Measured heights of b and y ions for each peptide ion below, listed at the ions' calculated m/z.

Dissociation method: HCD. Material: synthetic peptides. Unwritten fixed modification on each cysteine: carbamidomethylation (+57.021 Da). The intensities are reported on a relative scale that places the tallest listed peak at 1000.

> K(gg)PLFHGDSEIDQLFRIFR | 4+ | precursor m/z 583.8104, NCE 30
175.119 40 <y1>
322.187 10 <y2>
340.198 40 <b2>
369.208 160 <b5 2+>
397.719 70 <b6 2+>
453.282 30 <b3>
455.233 100 <b7 2+>
490.295 370 <y7 2+>
498.749 20 <b8 2+>
547.809 100 <y8 2+>
563.270 70 <b9 2+>
578.297 240 <y14 3+>
600.350 130 <b4>
604.351 240 <y9 2+>
619.812 20 <b10 2+>
627.320 160 <y15 3+>
665.015 160 <y16 3+>
668.872 80 <y10 2+>
677.325 80 <b11 2+>
697.365 1000 <y17 3+>
712.388 330 <y11 2+>
769.902 200 <y12 2+>
798.412 830 <y13 2+>
866.942 160 <y14 2+>
940.476 90 <y15 2+>
997.018 30 <y16 2+>

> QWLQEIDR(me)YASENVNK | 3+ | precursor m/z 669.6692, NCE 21
147.113 20 <y1>
261.156 30 <y2>
315.145 200 <b2>
345.674 30 <y6 2+>
381.193 30 <y7 2+>
428.229 100 <b3>
547.783 80 <y9 2+>
603.310 40 <y5>
605.297 310 <y10 2+>
659.333 80 <b10 2+>
661.839 460 <y11 2+>
690.342 390 <y6>
726.360 1000 <y12 2+>
761.379 170 <y7>
790.389 930 <y13 2+>
846.931 920 <y14 2+>
924.442 70 <y8>
939.971 70 <y15 2+>

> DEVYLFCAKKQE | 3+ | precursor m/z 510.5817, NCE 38
148.060 145 <y1>
245.077 1000 <b2>
276.119 66 <y2>
344.145 66 <b3>
382.192 171 <y6 2+>
404.214 224 <y3>
455.726 382 <y7 2+>
512.268 197 <y8 2+>
532.309 118 <y4>
593.800 132 <y9 2+>
603.346 197 <y5>
763.377 342 <y6>
910.445 263 <y7>
1023.529 66 <y8>

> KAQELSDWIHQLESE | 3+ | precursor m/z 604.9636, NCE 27
110.071 30 <imm H>
148.060 390 <y1>
235.092 640 <y2>
328.198 10 <b3>
364.135 20 <y3>
457.241 40 <b4>
570.325 40 <b5>
604.807 100 <b10 2+>
657.357 20 <b6>
668.836 360 <b11 2+>
725.378 380 <b12 2+>
742.337 20 <y6>
772.384 90 <b7>
789.899 1000 <b13 2+>
833.415 270 <b14 2+>
855.421 20 <y7>
958.463 40 <b8>
1071.547 60 <b9>
1208.606 30 <b10>

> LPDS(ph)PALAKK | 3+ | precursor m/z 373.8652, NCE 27
147.113 350 <y1>
211.144 40 <b2>
230.168 110 <y4 2+>
275.208 250 <y2>
314.213 120 <y6 2+>
326.171 20 <b3>
346.245 510 <y3>
459.329 710 <y4>
493.169 140 <b4>
503.752 1000 <y9 2+>
530.366 110 <y5>
590.222 20 <b5>
627.419 390 <y6>
661.259 170 <b6>
794.417 80 <y7>
909.444 80 <y8>

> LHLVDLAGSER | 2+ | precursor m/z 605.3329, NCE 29
175.119 30 <y1>
251.150 1000 <b2>
364.234 470 <b3>
391.194 10 <y3>
448.215 70 <y4>
463.303 70 <b4>
519.252 90 <y5>
548.791 480 <y10 2+>
578.330 60 <b5>
632.336 150 <y6>
691.414 30 <b6>
747.363 230 <y7>
762.451 20 <b7>
846.432 410 <y8>
959.516 720 <y9>

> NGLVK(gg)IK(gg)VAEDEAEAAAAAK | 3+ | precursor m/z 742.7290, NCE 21
147.113 120 <y1>
172.072 100 <b2>
285.156 640 <b3>
289.187 90 <y3>
384.224 250 <b4>
491.296 100 <b7 2+>
502.298 140 <y6>
540.830 80 <b8 2+>
576.348 110 <b9 2+>
623.302 100 <y13 2+>
626.362 110 <b5>
631.341 180 <y7>
702.378 230 <y8>
739.446 120 <b6>
744.370 190 <y14 2+>
762.904 190 <b12 2+>
798.423 200 <b13 2+>
800.912 160 <y15 2+>
831.421 190 <y9>
862.944 100 <b14 2+>
898.463 130 <b15 2+>
921.981 900 <y16 2+>
946.448 310 <y10>
971.516 1000 <y17 2+>
981.584 90 <b7>
1028.058 100 <y18 2+>
1075.490 170 <y11>
1146.527 270 <y12>
1245.596 160 <y13>

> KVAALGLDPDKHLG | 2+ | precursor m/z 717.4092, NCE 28
189.123 50 <y2>
228.171 110 <b2>
299.208 140 <b3>
326.182 600 <y3>
370.245 160 <b4>
454.277 340 <y4>
476.248 30 <y9 2+>
483.329 390 <b5>
532.790 40 <y10 2+>
540.350 80 <b6>
568.309 30 <y11 2+>
569.304 20 <y5>
603.828 290 <y12 2+>
623.351 340 <b12 2+>
653.362 70 <y13 2+>
653.434 110 <b7>
666.357 810 <y6>
679.893 1000 <b13 2+>
768.461 710 <b8>
781.384 150 <y7>
894.468 70 <y8>
951.489 430 <y9>
980.541 200 <b10>
1064.573 220 <y10>
1108.636 190 <b11>
1135.611 120 <y11>
1206.648 200 <y12>
1305.716 30 <y13>

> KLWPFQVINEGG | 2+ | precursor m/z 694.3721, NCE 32
133.061 255 <y2>
242.186 255 <b2>
262.103 146 <y3>
376.146 255 <y4>
400.726 255 <b6 2+>
428.266 1000 <b3>
450.261 182 <b7 2+>
588.299 146 <y6>
628.345 164 <b10 2+>
672.387 164 <b5>
800.445 491 <b6>
899.514 709 <b7>
960.479 127 <y9>
1012.598 400 <b8>
1126.641 200 <b9>

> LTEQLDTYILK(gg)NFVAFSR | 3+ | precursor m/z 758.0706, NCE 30
175.119 150 <y1>
215.139 480 <b2>
262.151 210 <y2>
409.219 280 <y3>
472.240 270 <b4>
480.257 890 <y4>
541.791 220 <y8 2+>
579.325 870 <y5>
585.324 150 <b5>
598.333 440 <y9 2+>
726.393 480 <y6>
840.436 1000 <y7>
844.444 160 <y13 2+>
900.986 210 <y14 2+>
964.462 270 <b8>
1029.536 160 <y16 2+>
1077.546 250 <b9>
1080.060 180 <y17 2+>
1082.574 550 <y8>
1195.658 430 <y9>
1308.742 170 <y10>